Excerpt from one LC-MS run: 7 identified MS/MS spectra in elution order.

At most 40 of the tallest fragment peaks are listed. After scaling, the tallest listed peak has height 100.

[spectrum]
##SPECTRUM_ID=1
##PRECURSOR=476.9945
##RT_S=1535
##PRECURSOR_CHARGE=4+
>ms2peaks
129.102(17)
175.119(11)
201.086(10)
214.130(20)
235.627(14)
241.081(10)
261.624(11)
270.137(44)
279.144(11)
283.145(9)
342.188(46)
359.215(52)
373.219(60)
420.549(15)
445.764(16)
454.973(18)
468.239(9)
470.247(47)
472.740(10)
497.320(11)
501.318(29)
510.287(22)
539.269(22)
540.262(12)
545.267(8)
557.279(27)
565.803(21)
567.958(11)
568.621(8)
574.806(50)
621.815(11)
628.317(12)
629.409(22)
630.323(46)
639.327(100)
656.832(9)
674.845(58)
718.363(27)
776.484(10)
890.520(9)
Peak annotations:
y(1) +R	175.119
y(3) +PT	373.219
y(4) +K	501.318
y(5) +K	629.409
y(6) +F	776.484
y(7) +N	890.520
y(7)^2	445.764
y(8)^2 +E	510.287
y(9)^2 +E	574.806
y(10)^2 +E	639.327
y(11)^2 +A	674.845
y(12)^2 +S	718.363
b(2) +RG	214.130
b(3) +Q	342.188
b(4) +Q	470.247
b(4)^2	235.627
b(5) +S	557.279
b(5)^2	279.144
b(6) +A	628.317
y(9)-18^2	565.803
y(10)-18^2	630.323
b(5)-18	539.269
b(5)-18^2	270.137
precursor-17^4	472.740
internal-AE	201.086
Possible identities: {"RGQQSAEEENFKKPTR": "99%"}

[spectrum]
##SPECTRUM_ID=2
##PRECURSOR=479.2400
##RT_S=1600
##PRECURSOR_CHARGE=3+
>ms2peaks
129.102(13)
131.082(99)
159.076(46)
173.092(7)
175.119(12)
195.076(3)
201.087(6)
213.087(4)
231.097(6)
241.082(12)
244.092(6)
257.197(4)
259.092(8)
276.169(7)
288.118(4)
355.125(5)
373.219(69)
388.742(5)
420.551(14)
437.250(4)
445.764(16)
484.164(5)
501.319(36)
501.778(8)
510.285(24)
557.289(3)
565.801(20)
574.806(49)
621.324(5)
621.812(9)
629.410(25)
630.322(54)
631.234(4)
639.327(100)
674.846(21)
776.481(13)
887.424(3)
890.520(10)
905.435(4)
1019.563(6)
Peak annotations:
y(1) +R	175.119
y(2) +T	276.169
y(3) +P	373.219
y(4) +K	501.319
y(5) +K	629.410
y(6) +F	776.481
y(6)^2	388.742
y(7) +N	890.520
y(7)^2	445.764
y(8) +E	1019.563
y(8)^2	510.285
y(9)^2 +E	574.806
y(10)^2 +E	639.327
y(11)^2 +A	674.846
b(2) +SA	159.076
b(3) +E	288.118
y(7)-17^2	437.250
y(9)-18^2	565.801
y(10)-18^2	630.322
a(2)	131.082
internal-AE-28	173.092
internal-AE	201.087
internal-EE-28	231.097
internal-EE-18	241.082
internal-EN	244.092
internal-KK	257.197
internal-EE	259.092
Possible identities: {"SAEEENFKKPTR": "90%"}

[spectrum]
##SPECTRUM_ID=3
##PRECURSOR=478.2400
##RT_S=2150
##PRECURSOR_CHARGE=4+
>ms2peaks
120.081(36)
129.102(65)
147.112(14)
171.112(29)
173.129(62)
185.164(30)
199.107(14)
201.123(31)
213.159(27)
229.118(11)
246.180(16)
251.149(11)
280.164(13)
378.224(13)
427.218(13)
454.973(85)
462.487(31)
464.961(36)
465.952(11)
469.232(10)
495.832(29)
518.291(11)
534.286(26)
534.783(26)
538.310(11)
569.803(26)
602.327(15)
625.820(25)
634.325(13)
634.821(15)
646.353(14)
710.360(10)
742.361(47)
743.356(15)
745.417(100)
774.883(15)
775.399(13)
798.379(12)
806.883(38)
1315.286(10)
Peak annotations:
y(1) +K	147.112
y(2) +V	246.180
y(8)^2	534.286
y(9)^2 +A	569.803
y(10)^2 +E	634.325
y(12)^2 +SE	742.361
y(13)^2 +E	806.883
b(2) +PT	199.107
b(4) +VE	427.218
y(1)-18	129.102
y(10)-64^2	602.327
y(12)-64^2	710.360
y(13)-64^2	774.883
b(3)-18	280.164
a(2)	171.112
Imm-F	120.081
y(8)^2 iso1	534.783
Possible identities: {"PTVESEEAFKNRM(+15.99)EVK": "99%"}

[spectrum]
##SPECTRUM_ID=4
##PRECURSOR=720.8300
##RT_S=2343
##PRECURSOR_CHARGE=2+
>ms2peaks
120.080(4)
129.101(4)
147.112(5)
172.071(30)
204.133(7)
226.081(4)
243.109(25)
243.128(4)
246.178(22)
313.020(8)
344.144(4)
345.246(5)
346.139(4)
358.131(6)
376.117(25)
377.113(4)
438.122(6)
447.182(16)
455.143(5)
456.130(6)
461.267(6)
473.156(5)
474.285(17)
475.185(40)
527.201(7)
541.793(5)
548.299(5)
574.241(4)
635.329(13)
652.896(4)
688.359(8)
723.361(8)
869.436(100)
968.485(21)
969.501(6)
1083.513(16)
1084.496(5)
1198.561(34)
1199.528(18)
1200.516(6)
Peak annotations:
y(1) +K	147.112
y(2) +G	204.133
y(5) +GSL	461.267
y(6) +S	548.299
y(7) +S	635.329
y(9) +FS	869.436
y(10) +V	968.485
y(11) +D	1083.513
y(12) +D	1198.561
b(2) +NG	172.071
b(3) +A	243.109
b(4) +D	358.131
b(5) +D	473.156
y(1)-18	129.101
b(3)-17	226.081
b(5)-18	455.143
b(5)-17	456.130
Imm-F	120.080
Possible identities: {"NGADDVFSSSGSLGK": "90%"}

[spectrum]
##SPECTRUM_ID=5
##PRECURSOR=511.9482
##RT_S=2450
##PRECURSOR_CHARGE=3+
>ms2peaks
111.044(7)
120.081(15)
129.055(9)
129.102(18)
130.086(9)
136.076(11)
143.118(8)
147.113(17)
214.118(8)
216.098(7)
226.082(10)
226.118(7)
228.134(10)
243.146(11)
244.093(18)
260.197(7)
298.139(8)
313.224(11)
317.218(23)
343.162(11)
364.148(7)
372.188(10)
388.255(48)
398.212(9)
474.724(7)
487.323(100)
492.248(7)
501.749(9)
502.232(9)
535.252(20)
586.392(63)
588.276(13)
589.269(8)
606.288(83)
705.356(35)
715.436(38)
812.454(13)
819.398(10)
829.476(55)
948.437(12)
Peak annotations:
y(1) +K	147.113
y(2) +I	260.197
y(3) +G	317.218
y(4) +A	388.255
y(5) +V	487.323
y(6) +V	586.392
y(7) +E	715.436
y(8) +N	829.476
b(2) +NK	243.146
b(3) +E	372.188
b(4) +Y	535.252
b(5) +A	606.288
b(6) +V	705.356
b(7) +N	819.398
b(8) +E	948.437
b(8)^2	474.724
y(1)-18	129.102
y(1)-17	130.086
y(8)-17	812.454
b(2)-17	226.118
b(5)-18	588.276
internal-VN	214.118
internal-NE-28	216.098
internal-NE-18	226.082
internal-VAG	228.134
internal-NE	244.093
internal-VNE	343.162
internal-EYA	364.148
internal-KEYA	492.248
Imm-Y	136.076
Possible identities: {"NKEYAVNEVVAGIK": "99%"}

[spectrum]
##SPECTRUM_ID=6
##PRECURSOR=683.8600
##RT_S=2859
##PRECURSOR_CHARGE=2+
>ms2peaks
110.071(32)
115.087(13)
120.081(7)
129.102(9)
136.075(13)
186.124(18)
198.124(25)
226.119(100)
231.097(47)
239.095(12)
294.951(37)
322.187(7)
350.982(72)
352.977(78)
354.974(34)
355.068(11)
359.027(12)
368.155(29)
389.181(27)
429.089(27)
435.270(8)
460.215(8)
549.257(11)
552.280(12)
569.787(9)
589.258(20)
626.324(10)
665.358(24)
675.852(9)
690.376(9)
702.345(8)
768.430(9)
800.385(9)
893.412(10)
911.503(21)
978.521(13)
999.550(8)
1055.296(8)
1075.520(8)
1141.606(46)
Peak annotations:
y(2) +PD	231.097
y(3) +H	368.155
y(5) +LA	552.280
y(6) +L	665.358
y(9) +AEI	978.521
y(10) +Y	1141.606
b(2) +PQ	226.119
b(3) +Y	389.181
b(4) +A	460.215
b(5) +E	589.258
b(6) +I	702.345
b(9) +LLA	999.550
y(11)-18^2	626.324
a(2)	198.124
internal-LAH	322.187
internal-LLAH	435.270
Imm-H	110.071
Imm-Y	136.075
Possible identities: {"PQYAEILLAHPD": "90%"}

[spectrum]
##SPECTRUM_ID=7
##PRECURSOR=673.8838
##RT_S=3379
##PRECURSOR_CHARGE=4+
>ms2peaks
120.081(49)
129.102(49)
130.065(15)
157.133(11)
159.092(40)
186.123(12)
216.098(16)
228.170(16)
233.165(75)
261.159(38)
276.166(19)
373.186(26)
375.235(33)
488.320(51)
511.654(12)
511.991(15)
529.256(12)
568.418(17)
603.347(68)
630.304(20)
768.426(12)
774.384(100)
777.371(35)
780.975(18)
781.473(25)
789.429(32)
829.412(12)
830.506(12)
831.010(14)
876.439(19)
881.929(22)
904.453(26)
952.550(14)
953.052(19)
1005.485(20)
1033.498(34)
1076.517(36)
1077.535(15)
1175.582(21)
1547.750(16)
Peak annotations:
y(2) +TR	276.166
y(3) +V	375.235
y(4) +L	488.320
y(5) +D	603.347
y(6) +W	789.429
y(7) +D	904.453
y(8) +E	1033.498
b(2) +VK	228.170
b(5) +VKI	568.418
b(13)^2	780.975
b(14)^2 +V	830.506
b(16)^2 +ED	952.550
Imm-W	159.092
b(13)^2 iso1	781.473
b(14)^2 iso1	831.010
b(16)^2 iso1	953.052
Possible identities: {"VKVKIPEELKPWLVEDWDLVTR": "90%"}

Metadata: Biological source: Homo sapiens. Fragmentation method: HCD.